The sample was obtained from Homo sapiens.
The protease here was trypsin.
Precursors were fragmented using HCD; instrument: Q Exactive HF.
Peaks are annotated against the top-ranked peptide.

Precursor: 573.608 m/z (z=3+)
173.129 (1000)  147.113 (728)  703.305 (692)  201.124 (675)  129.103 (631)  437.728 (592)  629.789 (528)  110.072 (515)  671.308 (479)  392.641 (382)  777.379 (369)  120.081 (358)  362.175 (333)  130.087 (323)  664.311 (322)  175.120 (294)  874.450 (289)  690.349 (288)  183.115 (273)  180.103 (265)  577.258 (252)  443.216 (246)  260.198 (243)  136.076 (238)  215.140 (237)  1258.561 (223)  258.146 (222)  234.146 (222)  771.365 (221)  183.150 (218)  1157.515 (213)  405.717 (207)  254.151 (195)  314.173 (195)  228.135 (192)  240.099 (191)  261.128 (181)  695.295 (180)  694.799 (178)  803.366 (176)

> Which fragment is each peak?
- y1 +K, 147.113
- y5, 577.258
- y6 +L, 690.349
- y10, 1157.515
- y11 +T, 1258.561
- y11^2, 629.789
- y12^2 +M[Oxidation], 703.305
- y14^2 +SI, 803.366
- b2 +LS, 201.124
- y1-H2O, 129.103
- y1-NH3, 130.087
- y12-CH4SO^2, 671.308
- y12-NH3^2, 694.799
- y14-CH4SO^2, 771.365
- b2-H2O, 183.115
- a2, 173.129
- int. LN, 228.135
- int. IM[Oxidation], 261.128
- int. IM[Oxidation]T, 362.175
- immonium H, 110.072
- y12-NH3^2 iso1, 695.295

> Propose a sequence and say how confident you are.
LSIM[Oxidation]TSENHLNNSDK (99%)

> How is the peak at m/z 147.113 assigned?
The identity of the m/z 147.113 peak is y1: the last residue (K), charge 1+.

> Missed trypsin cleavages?
The peptide contains none.